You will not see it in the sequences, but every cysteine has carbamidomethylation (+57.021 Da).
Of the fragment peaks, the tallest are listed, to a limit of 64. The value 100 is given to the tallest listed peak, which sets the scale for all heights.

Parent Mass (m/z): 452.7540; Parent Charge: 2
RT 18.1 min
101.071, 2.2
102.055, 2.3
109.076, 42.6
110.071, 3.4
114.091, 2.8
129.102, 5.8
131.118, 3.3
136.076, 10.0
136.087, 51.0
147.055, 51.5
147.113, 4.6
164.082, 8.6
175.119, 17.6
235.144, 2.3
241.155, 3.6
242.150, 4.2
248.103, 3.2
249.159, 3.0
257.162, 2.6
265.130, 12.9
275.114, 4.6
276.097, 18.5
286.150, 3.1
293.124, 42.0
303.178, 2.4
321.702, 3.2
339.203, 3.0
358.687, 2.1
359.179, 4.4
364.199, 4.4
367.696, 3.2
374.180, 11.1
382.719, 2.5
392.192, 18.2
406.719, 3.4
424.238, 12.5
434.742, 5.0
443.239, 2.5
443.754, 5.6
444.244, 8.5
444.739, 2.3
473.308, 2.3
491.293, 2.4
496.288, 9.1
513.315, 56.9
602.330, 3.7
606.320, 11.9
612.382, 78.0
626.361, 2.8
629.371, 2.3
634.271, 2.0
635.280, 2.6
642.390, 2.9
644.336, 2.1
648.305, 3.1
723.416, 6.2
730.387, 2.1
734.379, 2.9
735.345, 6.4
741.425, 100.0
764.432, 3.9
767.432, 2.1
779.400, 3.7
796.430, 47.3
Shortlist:
  (+26.02)-HEVPLQR: 55%
Observed mass: 903.493 Da
Assigned peaks: 741.425 = y6 | 612.382 = y5 | 513.315 = y4 | 136.087 = a1 | 293.124 = b2 | 392.192 = b3 | 175.119 = y1 | 265.130 = a2 | 374.180 = b3-H2O | 496.288 = y4-NH3 | 164.082 = b1 | 444.244 = precursor-NH3++ | 723.416 = y6-H2O | 275.114 = b2-H2O | 364.199 = a3 | 242.150 = int(LQ) | 602.330 = b5 | 110.071 = Imm-H | 286.150 = y2-NH3 | 339.203 = int(PLQ) | 257.162 = y4++ | 303.178 = y2 | 102.055 = Imm-E | 101.071 = Imm-Q | 730.387 = b6

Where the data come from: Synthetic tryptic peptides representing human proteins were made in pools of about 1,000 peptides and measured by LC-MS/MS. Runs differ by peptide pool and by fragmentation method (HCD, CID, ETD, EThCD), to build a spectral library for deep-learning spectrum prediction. Recorded for this sample: run type: standard; material: synthetic tryptic peptide pool. Instrument and fragmentation method: Orbitrap Fusion ETD, HCD. These are synthetic peptides, not a digest.